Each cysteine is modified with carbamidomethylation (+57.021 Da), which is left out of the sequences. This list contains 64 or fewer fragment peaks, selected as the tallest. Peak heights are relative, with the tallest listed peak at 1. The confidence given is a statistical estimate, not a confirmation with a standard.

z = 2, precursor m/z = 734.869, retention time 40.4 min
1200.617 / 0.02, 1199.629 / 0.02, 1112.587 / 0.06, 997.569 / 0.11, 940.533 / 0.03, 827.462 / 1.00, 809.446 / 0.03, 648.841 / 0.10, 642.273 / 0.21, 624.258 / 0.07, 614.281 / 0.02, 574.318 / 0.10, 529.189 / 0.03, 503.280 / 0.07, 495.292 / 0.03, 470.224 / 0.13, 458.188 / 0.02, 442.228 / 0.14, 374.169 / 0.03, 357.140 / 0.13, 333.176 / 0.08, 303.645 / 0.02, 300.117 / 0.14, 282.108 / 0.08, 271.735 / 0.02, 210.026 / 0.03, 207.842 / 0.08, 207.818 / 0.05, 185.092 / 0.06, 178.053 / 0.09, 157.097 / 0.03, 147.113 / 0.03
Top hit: GDPSDGLPGVAGIGEK [99%]
Calculated mass: 1467.7205 Da; Explained intensity: 83%; Bond coverage: 10 of 15; Taxon: Amycolatopsis mediterranei; Measured neutral mass: 1467.723 Da; Residues whose order the peaks leave open: G1-D2, P8-V10, G12-I13, G14-E15
Fragment annotation:
147.113 → y1
157.097 → int GV
185.092 → int PS
282.108 → int DPS-18
300.117 → int DPS
333.176 → y3
357.140 → b4
470.224 → int PSDGL
495.292 → int PGVAGI
503.280 → y5
529.189 → b6
574.318 → y6
614.281 → a7
624.258 → b7-18
642.273 → b7
648.841 → y14^2+
809.446 → y9-18
827.462 → y9
997.569 → y11
1112.587 → y12
1199.629 → y13

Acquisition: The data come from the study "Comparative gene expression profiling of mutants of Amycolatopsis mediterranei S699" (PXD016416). organism=Amycolatopsis mediterranei S699. Experimental condition: material: cells. The proteins had been digested by trypsin. Instrument of acquisition: Q Exactive.